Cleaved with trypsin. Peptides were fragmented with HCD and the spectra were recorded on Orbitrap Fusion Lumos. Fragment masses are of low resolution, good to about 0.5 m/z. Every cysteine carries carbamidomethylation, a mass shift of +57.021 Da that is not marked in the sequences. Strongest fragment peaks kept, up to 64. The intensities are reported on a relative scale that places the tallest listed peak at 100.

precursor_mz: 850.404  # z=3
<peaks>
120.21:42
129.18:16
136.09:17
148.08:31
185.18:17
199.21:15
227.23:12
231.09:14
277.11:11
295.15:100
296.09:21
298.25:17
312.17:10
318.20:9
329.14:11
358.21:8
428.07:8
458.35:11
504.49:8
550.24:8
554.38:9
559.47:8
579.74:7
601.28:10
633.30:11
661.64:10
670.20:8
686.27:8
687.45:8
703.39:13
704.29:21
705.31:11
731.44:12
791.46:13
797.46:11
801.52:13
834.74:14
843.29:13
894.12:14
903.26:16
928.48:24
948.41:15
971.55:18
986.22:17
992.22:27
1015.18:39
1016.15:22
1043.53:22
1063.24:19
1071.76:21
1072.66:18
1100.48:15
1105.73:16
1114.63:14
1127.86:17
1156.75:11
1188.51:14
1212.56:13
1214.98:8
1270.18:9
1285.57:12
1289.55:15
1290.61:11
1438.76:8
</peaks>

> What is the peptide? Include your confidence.
#1 AAGEVM[Oxidation]EPANLLAEEKDEDLLFE - 0.99

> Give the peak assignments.
y1 148.08, y2 295.15, b4 329.14, b5 428.07, b7 704.29, b8 801.52, b11++ 550.24, b12 1212.56, b19++ 1015.18, b20++ 1071.76, y2-H2O 277.11, b7-H2O 686.27, b18-H2O++ 948.41, imm(F) 120.21, b7 M+1 705.31

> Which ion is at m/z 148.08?
That peak, m/z 148.08, is y1: the last residue (E), charge 1+.